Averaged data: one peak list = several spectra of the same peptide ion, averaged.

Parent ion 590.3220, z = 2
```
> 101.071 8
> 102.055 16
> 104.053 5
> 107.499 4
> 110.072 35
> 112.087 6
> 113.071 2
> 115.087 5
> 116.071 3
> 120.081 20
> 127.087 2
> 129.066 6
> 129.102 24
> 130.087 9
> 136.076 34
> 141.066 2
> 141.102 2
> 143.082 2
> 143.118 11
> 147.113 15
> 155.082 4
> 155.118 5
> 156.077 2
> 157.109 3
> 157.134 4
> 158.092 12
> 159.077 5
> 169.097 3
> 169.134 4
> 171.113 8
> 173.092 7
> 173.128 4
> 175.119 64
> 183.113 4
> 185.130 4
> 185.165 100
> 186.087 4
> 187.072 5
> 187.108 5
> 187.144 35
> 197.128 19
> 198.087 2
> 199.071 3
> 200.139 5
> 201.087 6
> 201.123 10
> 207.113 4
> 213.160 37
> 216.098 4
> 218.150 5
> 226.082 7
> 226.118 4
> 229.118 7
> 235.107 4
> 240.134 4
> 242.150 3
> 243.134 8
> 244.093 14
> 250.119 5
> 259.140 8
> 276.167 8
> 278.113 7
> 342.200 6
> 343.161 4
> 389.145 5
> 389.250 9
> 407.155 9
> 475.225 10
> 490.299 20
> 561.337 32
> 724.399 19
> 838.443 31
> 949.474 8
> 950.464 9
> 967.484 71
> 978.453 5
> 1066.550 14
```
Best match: IVENYATLTR (prob. 99%)
Elemental formula: C52H86N14O17 | Intensity explained: 65% | Protein match: Sulfite reductase [NADPH] flavoprotein alpha-component (cysJ, P38038) | Position in protein: 328-337 | Residues whose order the peaks leave open: none
Ions assigned:
ion	m/z
y1	175.12
y2	276.17
y3	389.25
y4	490.30
y5	561.34
y6	724.40
y7	838.44
y8	967.48
y9	1066.55
b2	213.16
b3	342.20
y1-H2O	157.11
y1-NH3	158.09
y2-NH3	259.14
y8-H2O	949.47
y8-NH3	950.46
a2	185.17
internal AT-H2O	155.08
internal AT	173.09
internal VE-CO	201.12
internal YA-CO	207.11
internal EN-CO	216.10
internal EN-H2O	226.08
internal VE	229.12
internal YA	235.11
internal EN	244.09
internal NY-CO	250.12
internal NY	278.11
internal VEN	343.16
internal ENY-H2O	389.15
internal ENY	407.16
imm(E)	102.06
imm(R-NH3)	112.09
imm(Y)	136.08

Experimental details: Species sampled: Escherichia coli. Ion dissociation was performed by HCD.